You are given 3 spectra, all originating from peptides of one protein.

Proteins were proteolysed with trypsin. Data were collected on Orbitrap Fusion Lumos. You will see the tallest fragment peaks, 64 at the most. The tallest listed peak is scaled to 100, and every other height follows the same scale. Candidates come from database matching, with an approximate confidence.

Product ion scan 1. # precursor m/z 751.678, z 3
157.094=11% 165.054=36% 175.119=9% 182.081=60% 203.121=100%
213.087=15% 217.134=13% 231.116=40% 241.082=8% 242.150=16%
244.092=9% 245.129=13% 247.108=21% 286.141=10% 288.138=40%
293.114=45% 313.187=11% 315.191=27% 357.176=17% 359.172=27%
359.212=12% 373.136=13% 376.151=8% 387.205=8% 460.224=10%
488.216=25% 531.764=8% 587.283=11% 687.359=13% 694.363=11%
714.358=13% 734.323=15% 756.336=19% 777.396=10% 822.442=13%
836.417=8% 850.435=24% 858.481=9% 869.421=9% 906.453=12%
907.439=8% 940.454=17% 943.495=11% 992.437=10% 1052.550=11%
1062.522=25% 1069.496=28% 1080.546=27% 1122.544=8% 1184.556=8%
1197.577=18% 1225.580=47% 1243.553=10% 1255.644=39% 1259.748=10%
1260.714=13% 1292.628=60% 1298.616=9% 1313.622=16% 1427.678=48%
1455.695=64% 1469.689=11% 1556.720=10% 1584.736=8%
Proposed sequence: MVGVEAIKDHPDYPFNEEY [99%]
Fragment ions:
157.094=11%[none] 165.054=36%[none] 175.119=9%[none] 182.081=60%[y1] 203.121=100%[a2]
213.087=15%[none] 217.134=13%[none] 231.116=40%[b2] 241.082=8%[none] 242.150=16%[none]
244.092=9%[none] 245.129=13%[none] 247.108=21%[none] 286.141=10%[internal GVE] 288.138=40%[b3]
293.114=45%[y2-H2O] 313.187=11%[none] 315.191=27%[none] 357.176=17%[internal GVEA] 359.172=27%[internal PFN]
359.212=12%[a4] 373.136=13%[internal NEE] 376.151=8%[internal PDY] 387.205=8%[b4] 460.224=10%[none]
488.216=25%[internal PFNE] 531.764=8%[none] 587.283=11%[b6] 687.359=13%[none] 694.363=11%[none]
714.358=13%[none] 734.323=15%[none] 756.336=19%[none] 777.396=10%[none] 822.442=13%[none]
836.417=8%[none] 850.435=24%[none] 858.481=9%[none] 869.421=9%[none] 906.453=12%[none]
907.439=8%[b16(2+)] 940.454=17%[none] 943.495=11%[b9] 992.437=10%[none] 1052.550=11%[a10]
1062.522=25%[none] 1069.496=28%[none] 1080.546=27%[b10] 1122.544=8%[none] 1184.556=8%[none]
1197.577=18%[none] 1225.580=47%[none] 1243.553=10%[none] 1255.644=39%[none] 1259.748=10%[none]
1260.714=13%[none] 1292.628=60%[b12] 1298.616=9%[none] 1313.622=16%[none] 1427.678=48%[none]
1455.695=64%[b13] 1469.689=11%[none] 1556.720=10%[none] 1584.736=8%[none]

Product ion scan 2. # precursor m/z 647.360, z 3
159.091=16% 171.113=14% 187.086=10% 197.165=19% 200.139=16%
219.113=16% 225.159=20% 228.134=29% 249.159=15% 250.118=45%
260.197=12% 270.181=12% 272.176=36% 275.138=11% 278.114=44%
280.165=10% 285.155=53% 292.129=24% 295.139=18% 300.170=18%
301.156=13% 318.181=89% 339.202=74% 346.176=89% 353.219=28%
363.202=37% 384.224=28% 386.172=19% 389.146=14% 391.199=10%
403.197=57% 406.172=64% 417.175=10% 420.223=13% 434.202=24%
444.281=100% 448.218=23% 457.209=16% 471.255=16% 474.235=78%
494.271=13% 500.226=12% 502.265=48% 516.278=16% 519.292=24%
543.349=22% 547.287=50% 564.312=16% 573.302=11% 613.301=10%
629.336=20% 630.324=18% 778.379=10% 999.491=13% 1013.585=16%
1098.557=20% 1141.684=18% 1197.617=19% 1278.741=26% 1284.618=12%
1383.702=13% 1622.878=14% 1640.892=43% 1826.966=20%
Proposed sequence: LWNTFHKEELVVPSLK [99%]
Fragment ions:
159.091=16%[immonium W] 171.113=14%[none] 187.086=10%[none] 197.165=19%[none] 200.139=16%[none]
219.113=16%[none] 225.159=20%[none] 228.134=29%[none] 249.159=15%[none] 250.118=45%[none]
260.197=12%[y2] 270.181=12%[none] 272.176=36%[y5(2+)] 275.138=11%[none] 278.114=44%[none]
280.165=10%[none] 285.155=53%[none] 292.129=24%[none] 295.139=18%[none] 300.170=18%[b2]
301.156=13%[none] 318.181=89%[none] 339.202=74%[none] 346.176=89%[none] 353.219=28%[none]
363.202=37%[none] 384.224=28%[none] 386.172=19%[none] 389.146=14%[none] 391.199=10%[none]
403.197=57%[none] 406.172=64%[none] 417.175=10%[none] 420.223=13%[none] 434.202=24%[none]
444.281=100%[y4] 448.218=23%[none] 457.209=16%[none] 471.255=16%[none] 474.235=78%[none]
494.271=13%[none] 500.226=12%[internal NTFH] 502.265=48%[none] 516.278=16%[none] 519.292=24%[none]
543.349=22%[y5] 547.287=50%[none] 564.312=16%[none] 573.302=11%[none] 613.301=10%[none]
629.336=20%[none] 630.324=18%[none] 778.379=10%[none] 999.491=13%[none] 1013.585=16%[y9]
1098.557=20%[none] 1141.684=18%[y10] 1197.617=19%[none] 1278.741=26%[y11] 1284.618=12%[none]
1383.702=13%[none] 1622.878=14%[y14-H2O] 1640.892=43%[y14] 1826.966=20%[y15]

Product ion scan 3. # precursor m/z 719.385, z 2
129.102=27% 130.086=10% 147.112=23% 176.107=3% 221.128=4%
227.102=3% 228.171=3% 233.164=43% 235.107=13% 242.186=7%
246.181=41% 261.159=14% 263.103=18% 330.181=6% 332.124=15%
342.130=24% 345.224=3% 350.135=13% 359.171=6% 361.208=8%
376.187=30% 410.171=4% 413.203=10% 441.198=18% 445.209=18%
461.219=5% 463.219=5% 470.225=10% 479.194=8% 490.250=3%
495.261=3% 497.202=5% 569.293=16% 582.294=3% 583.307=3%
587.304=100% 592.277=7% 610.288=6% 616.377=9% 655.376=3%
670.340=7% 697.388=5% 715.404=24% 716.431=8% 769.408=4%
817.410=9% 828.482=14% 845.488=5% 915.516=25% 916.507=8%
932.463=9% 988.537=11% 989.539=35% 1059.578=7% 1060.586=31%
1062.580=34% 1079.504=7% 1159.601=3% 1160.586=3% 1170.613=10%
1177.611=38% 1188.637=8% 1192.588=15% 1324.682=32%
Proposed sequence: IFDFSLKPEDVK [99%]
Fragment ions:
129.102=27%[y1-H2O] 130.086=10%[y1-NH3] 147.112=23%[y1] 176.107=3%[none] 221.128=4%[none]
227.102=3%[internal PE] 228.171=3%[y2-H2O] 233.164=43%[a2] 235.107=13%[internal FS] 242.186=7%[internal LK]
246.181=41%[y2] 261.159=14%[b2] 263.103=18%[internal FD] 330.181=6%[none] 332.124=15%[internal DFS-H2O]
342.130=24%[internal PED] 345.224=3%[none] 350.135=13%[internal DFS] 359.171=6%[none] 361.208=8%[y3]
376.187=30%[b3] 410.171=4%[internal FDF] 413.203=10%[none] 441.198=18%[internal PEDV] 445.209=18%[none]
461.219=5%[none] 463.219=5%[internal DFSL] 470.225=10%[internal KPED] 479.194=8%[none] 490.250=3%[y4]
495.261=3%[none] 497.202=5%[internal FDFS] 569.293=16%[y5-H2O] 582.294=3%[a5] 583.307=3%[none]
587.304=100%[y5] 592.277=7%[b5-H2O] 610.288=6%[b5] 616.377=9%[none] 655.376=3%[none]
670.340=7%[none] 697.388=5%[y6-H2O] 715.404=24%[y6] 716.431=8%[none] 769.408=4%[none]
817.410=9%[none] 828.482=14%[y7] 845.488=5%[none] 915.516=25%[y8] 916.507=8%[none]
932.463=9%[none] 988.537=11%[none] 989.539=35%[none] 1059.578=7%[none] 1060.586=31%[none]
1062.580=34%[y9] 1079.504=7%[none] 1159.601=3%[y10-H2O] 1160.586=3%[y10-NH3] 1170.613=10%[none]
1177.611=38%[y10] 1188.637=8%[none] 1192.588=15%[b10] 1324.682=32%[y11]

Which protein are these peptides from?
NADP-dependent oxidoreductase domain-containing protein (g.15371, A0A1B6GJ45, Cuerna arida).

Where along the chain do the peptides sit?
LWNTFHKEELVVPSLK (147-162), IFDFSLKPEDVK (342-353), MVGVEAIKDHPDYPFNEEY (364-382).

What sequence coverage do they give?
Out of 382 residues, 47; that is 12%.